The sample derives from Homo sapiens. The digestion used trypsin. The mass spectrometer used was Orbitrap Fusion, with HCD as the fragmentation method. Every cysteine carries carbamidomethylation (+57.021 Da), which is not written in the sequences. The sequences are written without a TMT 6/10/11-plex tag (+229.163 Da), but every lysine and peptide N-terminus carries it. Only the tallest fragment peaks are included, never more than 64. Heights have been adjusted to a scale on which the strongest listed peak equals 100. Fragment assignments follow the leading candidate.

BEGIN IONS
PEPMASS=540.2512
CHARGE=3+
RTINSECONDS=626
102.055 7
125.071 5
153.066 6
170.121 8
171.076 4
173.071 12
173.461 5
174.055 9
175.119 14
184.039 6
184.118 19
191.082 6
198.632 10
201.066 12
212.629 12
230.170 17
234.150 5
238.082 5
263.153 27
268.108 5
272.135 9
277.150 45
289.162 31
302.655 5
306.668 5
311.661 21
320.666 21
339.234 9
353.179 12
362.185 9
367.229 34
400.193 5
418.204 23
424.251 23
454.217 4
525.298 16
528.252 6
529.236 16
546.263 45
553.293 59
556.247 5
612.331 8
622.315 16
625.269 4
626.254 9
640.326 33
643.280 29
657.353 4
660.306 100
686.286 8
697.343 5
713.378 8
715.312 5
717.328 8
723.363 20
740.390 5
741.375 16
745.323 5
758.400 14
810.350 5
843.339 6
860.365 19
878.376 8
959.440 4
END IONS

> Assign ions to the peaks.
660.306: y5; 553.293: b3; 277.150: b3²⁺; 546.263: y4; 367.229: b1; 640.326: b4; 289.162: y2; 643.280: y5-NH3; 424.251: b2; 418.204: y3; 311.661: b4-H2O²⁺; 320.666: b4²⁺; 723.363: b5-H2O; 860.365: y6-H2O; 184.118: b1²⁺; 230.170: whole tag; 741.375: b5; 622.315: b4-H2O; 525.298: a3; 529.236: y4-NH3; 175.119: y1; 212.629: b2²⁺; 362.185: b5-H2O²⁺; 339.234: a1; 272.135: y2-NH3; 878.376: y6; 612.331: a4; 713.378: a5; 102.055: imm E; 528.252: y4-H2O; 400.193: y3-H2O; 959.440: b6

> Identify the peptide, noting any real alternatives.
HGESTW(+31.99)NQENR
Match probability: 90%
Alternatives: none in contention

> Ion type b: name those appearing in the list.
b1, b2, b3, b4, b5 and b6.

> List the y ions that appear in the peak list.
y1, y2, y3, y4, y5 and y6.